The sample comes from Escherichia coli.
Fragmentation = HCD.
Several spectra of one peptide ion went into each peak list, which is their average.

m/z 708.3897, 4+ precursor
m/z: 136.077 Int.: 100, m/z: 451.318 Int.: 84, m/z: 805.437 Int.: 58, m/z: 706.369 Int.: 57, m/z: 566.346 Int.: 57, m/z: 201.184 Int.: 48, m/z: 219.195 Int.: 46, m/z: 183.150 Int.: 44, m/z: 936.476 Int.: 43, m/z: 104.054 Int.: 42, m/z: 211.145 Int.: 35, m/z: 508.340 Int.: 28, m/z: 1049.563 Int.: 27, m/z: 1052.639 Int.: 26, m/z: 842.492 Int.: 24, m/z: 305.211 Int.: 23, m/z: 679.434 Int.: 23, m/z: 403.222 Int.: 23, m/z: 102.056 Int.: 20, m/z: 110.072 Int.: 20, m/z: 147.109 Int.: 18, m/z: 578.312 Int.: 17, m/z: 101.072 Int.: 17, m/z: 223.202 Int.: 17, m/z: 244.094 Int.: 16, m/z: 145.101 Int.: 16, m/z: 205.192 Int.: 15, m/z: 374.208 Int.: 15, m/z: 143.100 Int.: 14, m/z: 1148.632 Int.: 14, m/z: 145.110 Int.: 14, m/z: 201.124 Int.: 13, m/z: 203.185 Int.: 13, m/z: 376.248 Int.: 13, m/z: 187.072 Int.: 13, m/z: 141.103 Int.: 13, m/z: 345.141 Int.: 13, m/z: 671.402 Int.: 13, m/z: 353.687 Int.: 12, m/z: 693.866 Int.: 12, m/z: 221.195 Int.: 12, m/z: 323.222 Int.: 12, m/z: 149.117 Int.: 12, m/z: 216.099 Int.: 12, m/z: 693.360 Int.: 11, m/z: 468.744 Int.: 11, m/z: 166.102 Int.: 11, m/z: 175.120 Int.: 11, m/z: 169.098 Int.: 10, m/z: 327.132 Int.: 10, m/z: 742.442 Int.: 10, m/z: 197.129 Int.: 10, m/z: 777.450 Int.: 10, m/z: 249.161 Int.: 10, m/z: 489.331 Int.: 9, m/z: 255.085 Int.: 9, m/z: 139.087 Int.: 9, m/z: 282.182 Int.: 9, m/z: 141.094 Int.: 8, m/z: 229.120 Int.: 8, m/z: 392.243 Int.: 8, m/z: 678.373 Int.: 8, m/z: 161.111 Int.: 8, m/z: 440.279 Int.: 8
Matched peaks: 136.077 (immonium Y) | 451.318 (y1) | 805.437 (b5) | 706.369 (b4) | 566.346 (y2) | 183.150 (int PL-CO) | 936.476 (b6) | 104.054 (immonium M) | 211.145 (int PL) | 1049.563 (b7) | 1052.639 (y6) | 842.492 (y4) | 305.211 (cleaved tag) | 679.434 (y3) | 102.056 (immonium E) | 578.312 (b3) | 101.072 (immonium Q) | 374.208 (int PLY) | 1148.632 (b8) | 201.124 (int VT) | 187.072 (int GE) | 141.103 (int AP-CO) | 169.098 (int AP) | 777.450 (a5) | 282.182 (int LAP) | 229.120 (int LD) | 392.243 (b1) | 678.373 (a4)
First choice: (itraq8)-SGEQVMLVTN(deam)ETLAPLYLDK(itraq8)
Chance of being right: 0.99
Modified residues: an iTRAQ 8-plex tag on the N-terminus, deamidation on N10 and an iTRAQ 8-plex tag on K20
Calculated mass: 2829.5295 Da
Cleavages seen: 12 of 19
Protein: 3-dehydroquinate synthase (aroB, P07639)
Position in protein: 33-52
Organism: Escherichia coli
Stretches of unproven order: G2-E3, T9-A14, P15-L16